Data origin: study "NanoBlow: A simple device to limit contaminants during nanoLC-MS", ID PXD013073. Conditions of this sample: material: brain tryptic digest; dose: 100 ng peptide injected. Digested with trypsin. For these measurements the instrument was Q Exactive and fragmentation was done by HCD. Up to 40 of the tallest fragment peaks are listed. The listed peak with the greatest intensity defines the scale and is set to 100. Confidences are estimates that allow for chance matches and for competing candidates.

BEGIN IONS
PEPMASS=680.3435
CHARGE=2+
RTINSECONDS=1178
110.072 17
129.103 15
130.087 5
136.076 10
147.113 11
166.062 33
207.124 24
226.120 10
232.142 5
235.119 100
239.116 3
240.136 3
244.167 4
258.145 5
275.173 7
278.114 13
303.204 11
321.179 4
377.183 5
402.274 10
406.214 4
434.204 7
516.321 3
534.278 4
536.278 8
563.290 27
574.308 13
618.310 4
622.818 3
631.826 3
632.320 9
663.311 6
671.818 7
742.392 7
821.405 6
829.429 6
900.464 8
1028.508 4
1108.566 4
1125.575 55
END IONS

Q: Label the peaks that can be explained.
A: 147.113 is y1 +K | 275.173 is y2 +Q | 406.214 is y3 +M | 574.308 is y5 +PA | 742.392 is y7 +PA | 829.429 is y8 +S | 900.464 is y9 +A | 1028.508 is y10 +Q | 1125.575 is y11 +P | 563.290 is y11++ | 631.826 is y12++ +H | 235.119 is b2 +PH | 618.310 is b6 | 129.103 is y1-H2O | 130.087 is y1-NH3 | 258.145 is y2-NH3 | 1108.566 is y11-NH3 | 622.818 is y12-H2O++ | 207.124 is a2 | 226.120 is int(PQ) | 240.136 is int(APA) | 110.072 is immonium H

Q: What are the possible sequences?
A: PHPQASPAPAMQK (99%)

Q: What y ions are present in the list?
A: y1, y2, y3, y5, y7, y8, y9, y10, y11 and y12.

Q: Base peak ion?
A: m/z 235.119, ion b2, the first 2 residues (PH), charge 1+.

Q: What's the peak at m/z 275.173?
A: Peak at m/z 275.173, assigned y2: the last 2 residues (QK), charge 1+.